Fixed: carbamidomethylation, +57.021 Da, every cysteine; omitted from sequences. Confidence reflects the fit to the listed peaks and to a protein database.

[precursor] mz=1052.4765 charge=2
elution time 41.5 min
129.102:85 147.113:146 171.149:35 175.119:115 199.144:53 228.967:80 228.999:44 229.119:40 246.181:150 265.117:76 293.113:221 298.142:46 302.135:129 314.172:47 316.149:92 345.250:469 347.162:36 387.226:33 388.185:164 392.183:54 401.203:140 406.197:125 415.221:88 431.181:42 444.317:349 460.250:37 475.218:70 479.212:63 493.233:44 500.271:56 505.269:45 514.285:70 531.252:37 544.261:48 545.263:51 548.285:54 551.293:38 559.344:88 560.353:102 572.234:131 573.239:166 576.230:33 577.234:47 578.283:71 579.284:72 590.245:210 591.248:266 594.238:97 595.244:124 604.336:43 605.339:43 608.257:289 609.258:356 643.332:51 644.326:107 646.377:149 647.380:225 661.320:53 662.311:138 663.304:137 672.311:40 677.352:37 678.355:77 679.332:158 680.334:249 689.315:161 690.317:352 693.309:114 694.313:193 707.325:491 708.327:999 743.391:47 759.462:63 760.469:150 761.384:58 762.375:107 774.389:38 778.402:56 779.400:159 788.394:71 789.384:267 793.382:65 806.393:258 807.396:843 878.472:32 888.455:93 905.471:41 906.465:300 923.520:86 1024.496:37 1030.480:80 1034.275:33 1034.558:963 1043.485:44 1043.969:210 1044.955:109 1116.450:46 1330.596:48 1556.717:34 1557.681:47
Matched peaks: y_1 175.119, y_4 548.285, y_6 774.389, b_9 1116.450, b_11 1330.596, y_4-NH3 531.252, y_11-H2O^2+ 679.332, prec-H2O^2+ 1043.485, prec-NH3^2+ 1043.969
Top candidate: RAENEEEEELTPELMER (good)
Modified residues: none
Formula: C85H138N24O36S
Monoisotopic mass: 2102.9426 Da
Explained intensity: 5%
Cleavages seen: 4 of 16
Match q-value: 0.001

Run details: Recorded for this sample: organism: Metallosphaera javensis; material: whole cells; treatment: none (host monoculture). Enzyme: trypsin. The measurements used Orbitrap Exploris 480 as the mass spectrometer and HCD for fragmentation.